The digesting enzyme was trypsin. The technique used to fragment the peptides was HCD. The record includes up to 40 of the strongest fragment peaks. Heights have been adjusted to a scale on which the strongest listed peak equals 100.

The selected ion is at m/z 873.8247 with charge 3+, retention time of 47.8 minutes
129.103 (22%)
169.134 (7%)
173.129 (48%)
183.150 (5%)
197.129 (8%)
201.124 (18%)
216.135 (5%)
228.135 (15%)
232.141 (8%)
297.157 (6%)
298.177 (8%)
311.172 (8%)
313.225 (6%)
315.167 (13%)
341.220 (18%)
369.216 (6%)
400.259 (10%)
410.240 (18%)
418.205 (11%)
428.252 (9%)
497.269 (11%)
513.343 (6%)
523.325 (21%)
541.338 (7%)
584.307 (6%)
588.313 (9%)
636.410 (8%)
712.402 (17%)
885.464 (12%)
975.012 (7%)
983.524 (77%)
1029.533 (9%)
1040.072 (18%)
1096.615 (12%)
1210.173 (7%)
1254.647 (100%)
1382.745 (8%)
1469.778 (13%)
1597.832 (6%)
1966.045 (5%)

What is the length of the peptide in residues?
The peptide is 27 residues long.

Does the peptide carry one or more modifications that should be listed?
No.

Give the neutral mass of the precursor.
The calculation (m/z − 1.00728) × 3 returns 2618.452 Da.

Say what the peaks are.
1254.647 is y13, 983.524 is y20++, 173.129 is a2, 523.325 is b6-H2O, 341.220 is internal GGIL, 201.124 is b2, 410.240 is b5-H2O, 1040.072 is y21++, 228.135 is internal GGI, 315.167 is b4, 1469.778 is y15, 1096.615 is y22++, 885.464 is y18++, 418.205 is y4, 400.259 is a5, 1029.533 is y11, 428.252 is b5, 588.313 is y6, 197.129 is internal PV, 232.141 is y2, 636.410 is b7-H2O, 1382.745 is y14, 298.177 is internal PVT, 169.134 is internal PV-CO, 1210.173 is y25++, 541.338 is b6, 975.012 is y20-NH3++, 584.307 is internal PVTAQS, 297.157 is b4-H2O, 369.216 is internal PVTA, 513.343 is a6, 1597.832 is y16, 1966.045 is y20, 216.135 is internal SK

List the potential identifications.
TVGGILLPVTAQSKPQGGEVVAVGEGR [very strong, 99%]